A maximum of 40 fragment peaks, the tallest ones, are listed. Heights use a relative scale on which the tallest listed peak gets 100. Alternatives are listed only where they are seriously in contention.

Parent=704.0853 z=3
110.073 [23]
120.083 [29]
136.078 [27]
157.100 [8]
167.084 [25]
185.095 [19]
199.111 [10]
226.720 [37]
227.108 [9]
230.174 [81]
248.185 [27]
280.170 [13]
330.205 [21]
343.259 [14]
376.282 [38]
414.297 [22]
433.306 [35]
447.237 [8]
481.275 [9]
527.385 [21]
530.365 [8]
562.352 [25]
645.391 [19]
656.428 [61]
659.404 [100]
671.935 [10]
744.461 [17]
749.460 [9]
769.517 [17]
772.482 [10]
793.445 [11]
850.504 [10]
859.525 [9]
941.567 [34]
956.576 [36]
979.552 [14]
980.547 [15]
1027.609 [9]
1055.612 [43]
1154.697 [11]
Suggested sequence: [+229.1629]-LAIELGDNVPSLPEGK[+229.1629] [0.99]
PTMs: a TMT 6/10/11-plex tag on the N-terminus and a TMT 6/10/11-plex tag on K16; Formula: C89[13C]8H162N20[15N]2O29; Calculated mass: 2109.2087 Da; Matched intensity: 69%; Bond coverage: 14 of 15; Measured neutral mass: 2109.234 Da; Residues whose order the peaks leave open: G6-D7
Identified fragments: y4 659.404, intact tag 230.174, b4 656.428, b8 1055.612, y1 376.282, y7 956.576, y2 433.306, b7 941.567, int(PS-H2O) 167.084, y3 562.352, b2 414.297, y4(2+) 330.205, b3 527.385, int(PS) 185.095, b5 769.517, b1 343.259, int(PE-CO) 199.111, y5 772.482, int(PE) 227.108, y6 859.525, a8 1027.609, int(PS-CO) 157.100

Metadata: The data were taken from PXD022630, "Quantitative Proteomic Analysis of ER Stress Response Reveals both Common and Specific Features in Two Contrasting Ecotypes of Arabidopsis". The sample was sourced from Arabidopsis thaliana. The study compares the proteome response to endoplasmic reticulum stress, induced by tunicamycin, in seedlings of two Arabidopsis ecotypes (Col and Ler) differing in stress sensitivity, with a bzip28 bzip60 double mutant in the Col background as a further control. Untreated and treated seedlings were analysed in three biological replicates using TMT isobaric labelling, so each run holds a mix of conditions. Experimental condition: material: whole seedlings. The peptides come from proteins digested with trypsin. Acquisition details: instrument Q Exactive, fragmentation HCD.